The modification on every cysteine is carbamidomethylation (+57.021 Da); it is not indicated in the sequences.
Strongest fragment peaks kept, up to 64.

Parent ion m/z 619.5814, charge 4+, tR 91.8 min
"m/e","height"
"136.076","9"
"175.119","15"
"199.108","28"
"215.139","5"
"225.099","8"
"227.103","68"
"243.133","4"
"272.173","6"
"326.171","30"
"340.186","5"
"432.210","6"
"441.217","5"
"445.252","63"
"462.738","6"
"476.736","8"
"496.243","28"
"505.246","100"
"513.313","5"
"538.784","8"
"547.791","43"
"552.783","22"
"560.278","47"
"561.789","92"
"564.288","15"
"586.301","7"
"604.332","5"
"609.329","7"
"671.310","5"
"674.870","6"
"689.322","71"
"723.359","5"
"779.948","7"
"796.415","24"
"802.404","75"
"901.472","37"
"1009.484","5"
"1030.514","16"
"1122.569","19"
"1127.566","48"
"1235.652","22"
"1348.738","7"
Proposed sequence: HSFTIHTGAGLIIPEVLEDGNVR
Confidence: 99%
Modifications: none
Chemical formula: C110H175N31O34
Monoisotopic mass: 2474.2918 Da
Error: +1.9 ppm
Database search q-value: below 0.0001
Order not fixed by the main ion series: H1-S2, F3-I5, T7-G8, G20-V22
Ion assignments:
175.12,y1
199.11,int PE-CO
215.14,int TI
225.10,b2
227.10,int PE
243.13,int LE
326.17,int PEV
340.19,int IPE
432.21,b8-H2O++
441.22,b8++
445.25,y4
476.74,b9++
496.24,b10-H2O++
505.25,b10++
552.78,b11-H2O++
560.28,y5
561.79,b11++
564.29,y10++
586.30,b5
609.33,b12-H2O++
671.31,y6-H2O
674.87,b13++
689.32,y6
723.36,b6
802.40,y7
901.47,y8
1009.48,b10
1030.51,y9
1122.57,b11
1127.57,y10
1235.65,b12
1348.74,b13

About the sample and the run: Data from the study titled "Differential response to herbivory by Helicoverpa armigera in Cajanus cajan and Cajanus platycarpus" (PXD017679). The origin of the sample is Cajanus cajan. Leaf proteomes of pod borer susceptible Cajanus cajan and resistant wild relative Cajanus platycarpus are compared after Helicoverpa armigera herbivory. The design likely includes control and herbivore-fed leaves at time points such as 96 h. Sample conditions: material: leaf. Proteins were subjected to digestion with trypsin. Tandem mass spectra were obtained on Q Exactive HF.